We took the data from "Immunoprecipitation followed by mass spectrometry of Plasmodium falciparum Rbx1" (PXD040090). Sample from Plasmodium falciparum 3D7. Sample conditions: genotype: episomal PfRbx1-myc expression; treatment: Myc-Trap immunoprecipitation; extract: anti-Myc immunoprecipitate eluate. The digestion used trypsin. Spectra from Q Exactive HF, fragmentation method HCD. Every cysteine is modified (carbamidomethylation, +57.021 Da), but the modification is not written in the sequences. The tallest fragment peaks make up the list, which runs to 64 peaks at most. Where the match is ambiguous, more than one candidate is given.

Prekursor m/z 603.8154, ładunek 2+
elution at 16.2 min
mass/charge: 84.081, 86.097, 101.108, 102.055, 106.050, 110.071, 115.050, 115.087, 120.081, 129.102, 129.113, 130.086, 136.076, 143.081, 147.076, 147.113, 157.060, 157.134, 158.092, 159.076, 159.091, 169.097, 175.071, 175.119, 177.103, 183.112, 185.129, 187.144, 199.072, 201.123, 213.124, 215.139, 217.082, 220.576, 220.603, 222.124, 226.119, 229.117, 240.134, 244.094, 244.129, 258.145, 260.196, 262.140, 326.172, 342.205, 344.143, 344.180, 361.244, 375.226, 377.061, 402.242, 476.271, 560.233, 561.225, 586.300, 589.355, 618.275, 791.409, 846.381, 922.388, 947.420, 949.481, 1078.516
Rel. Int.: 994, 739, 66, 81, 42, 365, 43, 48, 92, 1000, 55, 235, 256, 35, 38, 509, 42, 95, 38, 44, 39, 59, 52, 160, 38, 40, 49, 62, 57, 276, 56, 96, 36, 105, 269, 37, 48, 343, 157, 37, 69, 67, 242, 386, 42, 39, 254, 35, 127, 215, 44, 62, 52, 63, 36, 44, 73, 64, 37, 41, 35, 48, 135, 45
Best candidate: KESASDIDTIK, high, 99%
Mods: none
Molecular formula: C50H87N13O21
Monoisotopic mass: 1205.6139 Da
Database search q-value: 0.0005
Protein: Uncharacterized protein (PF3D7_0706500, C0H4L6)
Residues: 648-658
Taxon: Plasmodium falciparum
Precursor neutral mass: 1205.616 Da
Annotation: {"84.081": "imm. K-17", "86.097": "imm. L/I", "101.108": "a1", "102.055": "imm. E", "129.102": "y1-18", "130.086": "y1-17", "147.113": "y1", "240.134": "b2-18", "258.145": "b2", "260.196": "y2", "344.143": "int DID", "344.180": "y6-17^2", "361.244": "y3", "476.271": "y4", "589.355": "y5", "618.275": "b6", "791.409": "y7", "846.381": "b8", "947.420": "b9", "949.481": "y9", "1078.516": "y10"}